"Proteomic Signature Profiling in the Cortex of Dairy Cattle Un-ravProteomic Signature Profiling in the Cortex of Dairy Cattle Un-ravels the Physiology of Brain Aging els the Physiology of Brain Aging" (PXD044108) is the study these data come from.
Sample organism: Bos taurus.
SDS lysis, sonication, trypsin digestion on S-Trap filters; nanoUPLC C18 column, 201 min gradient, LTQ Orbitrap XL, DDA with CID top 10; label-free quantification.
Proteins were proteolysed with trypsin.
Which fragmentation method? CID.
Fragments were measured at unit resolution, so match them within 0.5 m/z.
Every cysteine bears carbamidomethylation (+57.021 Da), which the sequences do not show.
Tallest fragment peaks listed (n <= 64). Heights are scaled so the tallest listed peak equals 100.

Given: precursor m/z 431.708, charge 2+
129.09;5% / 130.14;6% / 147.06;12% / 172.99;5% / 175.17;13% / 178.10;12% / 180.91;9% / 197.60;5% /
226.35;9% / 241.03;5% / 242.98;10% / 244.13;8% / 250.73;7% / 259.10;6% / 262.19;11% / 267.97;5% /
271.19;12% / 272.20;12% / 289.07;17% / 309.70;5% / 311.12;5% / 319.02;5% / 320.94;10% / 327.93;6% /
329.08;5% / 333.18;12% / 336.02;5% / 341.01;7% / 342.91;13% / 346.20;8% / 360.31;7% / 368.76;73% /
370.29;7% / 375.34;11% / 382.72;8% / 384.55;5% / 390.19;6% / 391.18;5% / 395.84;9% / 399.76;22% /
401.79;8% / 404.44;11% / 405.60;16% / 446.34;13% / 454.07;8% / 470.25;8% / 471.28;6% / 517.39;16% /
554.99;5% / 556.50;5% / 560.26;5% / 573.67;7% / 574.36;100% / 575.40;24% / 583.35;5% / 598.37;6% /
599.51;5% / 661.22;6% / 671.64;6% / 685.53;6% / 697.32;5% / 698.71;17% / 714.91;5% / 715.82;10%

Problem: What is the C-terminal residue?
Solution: Lysine, symbol K.

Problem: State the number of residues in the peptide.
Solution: 8 amino acid residues.

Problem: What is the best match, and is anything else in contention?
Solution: CQGAALDK, 99%

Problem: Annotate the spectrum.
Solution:
y1-H2O	129.09
y1-NH3	130.14
y1	147.06
y2	262.19
b2-H2O	271.19
b2-NH3	272.20
b2	289.07
b3	346.20
y3	375.34
y4	446.34
b5-H2O	470.25
y5	517.39
y6	574.36
y6 isotope	575.40
b6-H2O	583.35

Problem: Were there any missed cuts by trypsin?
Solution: No.